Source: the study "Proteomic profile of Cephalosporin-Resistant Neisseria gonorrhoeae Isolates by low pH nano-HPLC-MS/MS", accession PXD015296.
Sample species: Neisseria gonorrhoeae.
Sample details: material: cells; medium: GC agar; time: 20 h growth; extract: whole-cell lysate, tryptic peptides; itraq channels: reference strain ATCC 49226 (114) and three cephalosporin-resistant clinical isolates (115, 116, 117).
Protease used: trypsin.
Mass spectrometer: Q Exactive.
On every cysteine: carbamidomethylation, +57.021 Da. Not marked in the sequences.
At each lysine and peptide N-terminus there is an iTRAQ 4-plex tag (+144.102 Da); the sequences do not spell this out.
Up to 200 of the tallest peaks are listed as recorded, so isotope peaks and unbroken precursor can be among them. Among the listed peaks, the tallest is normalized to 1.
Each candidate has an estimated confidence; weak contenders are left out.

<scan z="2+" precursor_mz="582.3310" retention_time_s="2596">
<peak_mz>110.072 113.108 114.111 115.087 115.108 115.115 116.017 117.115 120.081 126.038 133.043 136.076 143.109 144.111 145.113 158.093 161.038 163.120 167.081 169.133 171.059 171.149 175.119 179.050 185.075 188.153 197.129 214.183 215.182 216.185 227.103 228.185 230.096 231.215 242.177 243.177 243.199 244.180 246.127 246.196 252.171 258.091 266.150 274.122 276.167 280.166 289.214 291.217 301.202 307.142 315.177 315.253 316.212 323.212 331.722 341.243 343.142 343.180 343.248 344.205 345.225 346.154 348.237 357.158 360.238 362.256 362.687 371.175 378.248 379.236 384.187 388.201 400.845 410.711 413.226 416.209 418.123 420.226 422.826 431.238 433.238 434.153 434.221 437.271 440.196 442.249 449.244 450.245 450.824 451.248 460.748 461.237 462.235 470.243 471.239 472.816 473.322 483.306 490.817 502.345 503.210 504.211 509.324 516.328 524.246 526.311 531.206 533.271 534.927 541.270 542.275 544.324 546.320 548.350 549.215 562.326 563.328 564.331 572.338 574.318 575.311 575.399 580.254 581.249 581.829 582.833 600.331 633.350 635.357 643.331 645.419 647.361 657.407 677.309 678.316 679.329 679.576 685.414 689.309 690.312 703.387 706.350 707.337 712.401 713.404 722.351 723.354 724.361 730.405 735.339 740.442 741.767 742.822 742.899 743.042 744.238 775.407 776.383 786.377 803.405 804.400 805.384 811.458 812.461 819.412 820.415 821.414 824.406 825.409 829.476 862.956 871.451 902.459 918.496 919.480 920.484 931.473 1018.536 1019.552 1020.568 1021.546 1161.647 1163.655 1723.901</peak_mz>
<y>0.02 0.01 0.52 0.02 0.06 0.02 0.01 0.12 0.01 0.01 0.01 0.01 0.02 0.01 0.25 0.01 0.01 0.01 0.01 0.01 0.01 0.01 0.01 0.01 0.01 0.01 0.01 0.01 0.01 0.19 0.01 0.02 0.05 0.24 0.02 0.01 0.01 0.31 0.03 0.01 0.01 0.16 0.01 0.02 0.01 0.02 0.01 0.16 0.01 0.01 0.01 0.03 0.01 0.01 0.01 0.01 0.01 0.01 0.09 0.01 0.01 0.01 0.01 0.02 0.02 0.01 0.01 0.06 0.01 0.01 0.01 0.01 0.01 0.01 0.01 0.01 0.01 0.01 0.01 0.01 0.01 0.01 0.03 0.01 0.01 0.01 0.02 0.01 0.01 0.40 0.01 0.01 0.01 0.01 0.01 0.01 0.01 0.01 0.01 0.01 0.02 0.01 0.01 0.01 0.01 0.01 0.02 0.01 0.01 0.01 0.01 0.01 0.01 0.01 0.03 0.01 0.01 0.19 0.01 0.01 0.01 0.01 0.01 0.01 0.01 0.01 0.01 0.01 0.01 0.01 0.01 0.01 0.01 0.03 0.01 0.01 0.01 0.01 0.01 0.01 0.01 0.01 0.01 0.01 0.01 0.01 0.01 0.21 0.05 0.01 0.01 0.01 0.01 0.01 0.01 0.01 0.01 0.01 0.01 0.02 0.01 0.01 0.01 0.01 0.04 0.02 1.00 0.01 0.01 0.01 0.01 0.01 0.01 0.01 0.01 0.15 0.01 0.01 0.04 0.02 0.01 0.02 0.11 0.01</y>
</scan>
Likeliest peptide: VVPCICK (99%)
Formula: C45[13C]6H90N12[15N]2O12S2
Matched intensity: 73%
Protein: Dihydroxy-acid dehydratase (ilvD, Q5F8G6)
Taxon: Neisseria gonorrhoeae
Neutral mass: 1162.647 Da
Peak labels: 291.217 -> y_1, 451.248 -> y_2, 564.331 -> y_3, 724.361 -> y_4, 362.687 -> y_4^2, 821.414 -> y_5, 920.484 -> y_6, 460.748 -> y_6^2, 244.180 -> b_1, 343.248 -> b_2, 600.331 -> b_4, 433.238 -> y_2-H2O, 434.221 -> y_2-NH3, 546.320 -> y_3-H2O, 706.350 -> y_4-H2O, 707.337 -> y_4-NH3, 216.185 -> a_1, 315.253 -> a_2, 572.338 -> a_4, 1163.655 -> precursor, 169.133 -> int. VP-CO, 197.129 -> int. VP, 230.096 -> int. PC-CO, 246.127 -> int. CI-CO, 258.091 -> int. PC, 274.122 -> int. CI, 357.158 -> int. VPC, 371.175 -> int. PCI, 434.153 -> int. CIC, 470.243 -> int. VPCI, 531.206 -> int. PCIC, 133.043 -> imm. C(cam), 114.111 -> tag reporter, 115.108 -> tag reporter, 115.115 -> tag reporter, 117.115 -> tag reporter